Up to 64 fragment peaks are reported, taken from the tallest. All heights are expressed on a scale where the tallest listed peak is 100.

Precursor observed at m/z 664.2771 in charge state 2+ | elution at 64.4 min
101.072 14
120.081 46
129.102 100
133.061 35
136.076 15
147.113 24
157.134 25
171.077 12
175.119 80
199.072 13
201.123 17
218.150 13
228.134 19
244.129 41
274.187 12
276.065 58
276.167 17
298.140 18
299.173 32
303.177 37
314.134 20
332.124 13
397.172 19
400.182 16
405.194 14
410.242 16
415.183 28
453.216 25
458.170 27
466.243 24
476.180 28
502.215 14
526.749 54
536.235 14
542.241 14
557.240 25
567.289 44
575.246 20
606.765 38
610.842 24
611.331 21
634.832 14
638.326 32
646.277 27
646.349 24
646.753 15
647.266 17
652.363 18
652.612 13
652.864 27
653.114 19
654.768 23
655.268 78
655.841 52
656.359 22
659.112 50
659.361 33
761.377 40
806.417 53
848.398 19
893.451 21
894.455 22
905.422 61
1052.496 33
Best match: DC[Carbamidomethyl]FGSH[Carbamidomethyl]TYQR (prob. 90%)
Modified residues: carbamidomethylation on C2 and carbamidomethylation on H6
Molecular formula: C55H78N18O19S
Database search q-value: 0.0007
Precursor neutral mass: 1326.540 Da
Peaks accounted for: 101.07 [imm Q] | 120.08 [imm F] | 136.08 [imm Y] | 175.12 [y1] | 276.07 [b2] | 303.18 [y2] | 453.22 [y7 2+] | 466.24 [y3] | 526.75 [y8 2+] | 567.29 [y4] | 606.77 [y9 2+] | 655.27 [p-H2O 2+] | 761.38 [y5] | 848.40 [y6] | 905.42 [y7] | 1052.50 [y8]

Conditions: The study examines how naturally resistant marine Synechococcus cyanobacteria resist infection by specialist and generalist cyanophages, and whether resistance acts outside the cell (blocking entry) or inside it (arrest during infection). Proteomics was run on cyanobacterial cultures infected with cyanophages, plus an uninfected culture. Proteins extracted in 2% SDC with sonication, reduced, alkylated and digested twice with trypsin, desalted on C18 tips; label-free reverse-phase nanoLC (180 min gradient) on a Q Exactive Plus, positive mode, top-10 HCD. Conditions of this sample: organism: Synechococcus; treatment: cyanophage infection. Digestion protease: trypsin. Fragmentation method: HCD.